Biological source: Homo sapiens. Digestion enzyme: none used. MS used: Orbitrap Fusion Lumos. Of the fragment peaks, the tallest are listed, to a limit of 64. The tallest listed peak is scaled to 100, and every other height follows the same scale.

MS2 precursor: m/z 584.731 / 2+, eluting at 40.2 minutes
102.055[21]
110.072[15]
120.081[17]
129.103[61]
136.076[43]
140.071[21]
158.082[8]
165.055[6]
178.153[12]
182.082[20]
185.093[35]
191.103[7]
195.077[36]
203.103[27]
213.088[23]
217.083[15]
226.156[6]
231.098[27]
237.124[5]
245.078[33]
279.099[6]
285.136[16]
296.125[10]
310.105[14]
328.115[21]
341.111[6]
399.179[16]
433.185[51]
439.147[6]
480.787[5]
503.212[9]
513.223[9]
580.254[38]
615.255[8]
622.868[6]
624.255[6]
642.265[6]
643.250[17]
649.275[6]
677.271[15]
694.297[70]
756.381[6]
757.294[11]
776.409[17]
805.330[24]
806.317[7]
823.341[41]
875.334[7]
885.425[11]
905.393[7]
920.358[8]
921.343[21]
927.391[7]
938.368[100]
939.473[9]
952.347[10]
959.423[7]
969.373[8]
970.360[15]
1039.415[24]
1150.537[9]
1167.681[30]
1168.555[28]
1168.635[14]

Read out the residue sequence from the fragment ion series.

For the precursor at m/z 584.731 in charge state 2+, the neutral mass is 1167.447 Da.

y ladder (C-terminus first), start = water + proton (19.018):
y1 182.082: +163.064 = Y
y2 296.125: +114.043 = N
y3 433.185: +137.060 = H
y4 580.254: +147.069 = F
y5 694.297: +114.043 = N
y6 823.341: +129.044 = E
y7 938.368: +115.027 = D
y8 1039.415: +101.047 = T
Remainder from the last y ion to MH+: 129.04 = E

The matching sequence is ETDENFHNY, which has a calculated mass of 1167.447 Da.

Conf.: 0.99
Matched peaks: 102.055 = a1; 110.072 = imm. H; 120.081 = imm. F; 136.076 = imm. Y; 182.082 = y1; 203.103 = a2; 213.088 = b2-H2O; 217.083 = internal TD; 231.098 = b2; 245.078 = internal DE; 279.099 = y2-NH3; 285.136 = internal FH; 296.125 = y2; 328.115 = b3-H2O; 399.179 = internal NFH; 433.185 = y3; 513.223 = internal NFHN; 580.254 = y4; 677.271 = y5-NH3; 694.297 = y5; 805.330 = y6-H2O; 806.317 = y6-NH3; 823.341 = y6; 920.358 = y7-H2O; 921.343 = y7-NH3; 938.368 = y7; 969.373 = b8-H2O; 970.360 = b8-NH3; 1039.415 = y8